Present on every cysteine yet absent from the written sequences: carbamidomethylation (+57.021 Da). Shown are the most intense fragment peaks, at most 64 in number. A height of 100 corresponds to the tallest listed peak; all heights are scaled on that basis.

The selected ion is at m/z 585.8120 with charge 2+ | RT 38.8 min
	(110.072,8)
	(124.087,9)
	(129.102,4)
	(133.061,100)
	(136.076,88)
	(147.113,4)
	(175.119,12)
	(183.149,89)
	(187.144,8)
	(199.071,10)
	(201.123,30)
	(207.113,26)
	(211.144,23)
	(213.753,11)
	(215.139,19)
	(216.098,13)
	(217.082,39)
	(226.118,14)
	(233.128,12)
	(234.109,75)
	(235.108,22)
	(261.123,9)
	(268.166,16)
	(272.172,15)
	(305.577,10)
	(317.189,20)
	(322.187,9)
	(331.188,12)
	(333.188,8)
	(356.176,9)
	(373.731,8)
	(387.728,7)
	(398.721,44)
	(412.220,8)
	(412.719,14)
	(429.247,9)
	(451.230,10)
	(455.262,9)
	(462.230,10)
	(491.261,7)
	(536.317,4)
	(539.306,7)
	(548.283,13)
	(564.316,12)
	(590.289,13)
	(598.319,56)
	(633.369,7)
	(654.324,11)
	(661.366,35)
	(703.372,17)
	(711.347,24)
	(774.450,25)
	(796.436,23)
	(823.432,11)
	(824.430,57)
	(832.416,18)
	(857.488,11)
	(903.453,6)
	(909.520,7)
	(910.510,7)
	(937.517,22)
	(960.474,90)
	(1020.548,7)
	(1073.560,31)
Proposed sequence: PLGAELQESAR 99%
Mass error: +4.6 ppm
Explained intensity: 24%
Bond coverage: 9 of 10
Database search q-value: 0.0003
Source protein: Apolipoprotein A-I (Apoa1, Q00623)
Taxon: Mus musculus
Precursor neutral mass: 1169.609 Da
Residues whose order the peaks leave open: S9-A10
Fragment ions:
	(110.072,8) unknown
	(124.087,9) unknown
	(129.102,4) unknown
	(133.061,100) unknown
	(136.076,88) unknown
	(147.113,4) unknown
	(175.119,12) y1
	(183.149,89) a2
	(187.144,8) unknown
	(199.071,10) unknown
	(201.123,30) unknown
	(207.113,26) unknown
	(211.144,23) b2
	(213.753,11) unknown
	(215.139,19) unknown
	(216.098,13) unknown
	(217.082,39) unknown
	(226.118,14) unknown
	(233.128,12) unknown
	(234.109,75) unknown
	(235.108,22) unknown
	(261.123,9) unknown
	(268.166,16) b3
	(272.172,15) unknown
	(305.577,10) unknown
	(317.189,20) unknown
	(322.187,9) unknown
	(331.188,12) unknown
	(333.188,8) y3
	(356.176,9) unknown
	(373.731,8) unknown
	(387.728,7) unknown
	(398.721,44) unknown
	(412.220,8) unknown
	(412.719,14) unknown
	(429.247,9) unknown
	(451.230,10) unknown
	(455.262,9) unknown
	(462.230,10) y4
	(491.261,7) unknown
	(536.317,4) unknown
	(539.306,7) unknown
	(548.283,13) unknown
	(564.316,12) unknown
	(590.289,13) y5
	(598.319,56) unknown
	(633.369,7) unknown
	(654.324,11) unknown
	(661.366,35) unknown
	(703.372,17) y6
	(711.347,24) unknown
	(774.450,25) unknown
	(796.436,23) unknown
	(823.432,11) unknown
	(824.430,57) unknown
	(832.416,18) y7
	(857.488,11) unknown
	(903.453,6) y8
	(909.520,7) unknown
	(910.510,7) unknown
	(937.517,22) unknown
	(960.474,90) y9
	(1020.548,7) unknown
	(1073.560,31) y10

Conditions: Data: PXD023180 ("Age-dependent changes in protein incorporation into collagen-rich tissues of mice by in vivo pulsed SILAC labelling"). The sample was prepared from Mus musculus. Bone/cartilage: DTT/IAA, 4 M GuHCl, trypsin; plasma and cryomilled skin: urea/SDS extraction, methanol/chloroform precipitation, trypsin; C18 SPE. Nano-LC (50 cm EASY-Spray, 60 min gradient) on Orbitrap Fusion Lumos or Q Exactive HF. Conditions of this sample: treatment: pulsed SILAC heavy lysine diet. The protease used was trypsin. Tandem mass spectra were obtained by HCD.